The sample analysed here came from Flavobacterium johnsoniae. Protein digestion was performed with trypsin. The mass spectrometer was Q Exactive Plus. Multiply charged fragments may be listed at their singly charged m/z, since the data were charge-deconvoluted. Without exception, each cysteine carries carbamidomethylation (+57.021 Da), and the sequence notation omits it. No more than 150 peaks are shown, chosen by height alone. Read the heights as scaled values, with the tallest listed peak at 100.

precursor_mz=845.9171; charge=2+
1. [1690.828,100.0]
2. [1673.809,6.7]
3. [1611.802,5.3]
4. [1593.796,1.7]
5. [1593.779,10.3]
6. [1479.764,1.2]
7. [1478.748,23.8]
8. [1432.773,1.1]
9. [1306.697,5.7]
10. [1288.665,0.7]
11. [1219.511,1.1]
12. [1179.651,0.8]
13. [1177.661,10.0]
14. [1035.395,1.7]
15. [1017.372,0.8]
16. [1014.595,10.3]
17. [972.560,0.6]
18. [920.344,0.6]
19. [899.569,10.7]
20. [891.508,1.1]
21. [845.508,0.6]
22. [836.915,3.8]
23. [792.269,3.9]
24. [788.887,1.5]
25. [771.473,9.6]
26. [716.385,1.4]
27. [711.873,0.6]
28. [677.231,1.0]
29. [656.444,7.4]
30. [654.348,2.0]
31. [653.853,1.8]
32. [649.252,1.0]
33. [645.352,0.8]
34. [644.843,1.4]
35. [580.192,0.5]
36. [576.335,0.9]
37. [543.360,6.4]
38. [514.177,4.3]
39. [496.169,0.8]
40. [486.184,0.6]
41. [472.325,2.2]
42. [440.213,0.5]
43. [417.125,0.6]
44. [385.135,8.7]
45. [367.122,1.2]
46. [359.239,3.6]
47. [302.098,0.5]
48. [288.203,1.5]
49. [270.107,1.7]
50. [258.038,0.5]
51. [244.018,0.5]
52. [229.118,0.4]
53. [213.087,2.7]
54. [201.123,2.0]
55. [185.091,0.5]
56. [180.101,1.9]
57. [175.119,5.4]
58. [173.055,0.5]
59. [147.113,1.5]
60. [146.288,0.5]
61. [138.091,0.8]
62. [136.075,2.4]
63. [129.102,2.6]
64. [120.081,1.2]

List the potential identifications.
* PDGDEYDKDIALAIR: 99%

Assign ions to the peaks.
imm Y at 136.075; internal-DG at 173.055; y1 at 175.119; a2 at 185.091; internal-DI-28 at 201.123; b2 at 213.087; internal-DI at 229.118; b3 at 270.107; y2 at 288.203; internal-GDE at 302.098; y3 at 359.239; b4-18 at 367.122; b4 at 385.135; internal-DGDE at 417.125; y4 at 472.325; a5 at 486.184; b5-18 at 496.169; b5 at 514.177; y5 at 543.360; y11-18^2 at 644.843; y11^2 at 653.853; y6 at 656.444; b6 at 677.231; y7 at 771.473; y14-17^2 at 788.887; b7 at 792.269; prec-18^2 at 836.915; y8 at 899.569; y9 at 1014.595; b9-18 at 1017.372; b9 at 1035.395; y10 at 1177.661; b11 at 1219.511; y11 at 1306.697; y13 at 1478.748; y13 M+1 at 1479.764; y14 at 1593.779; prec at 1690.828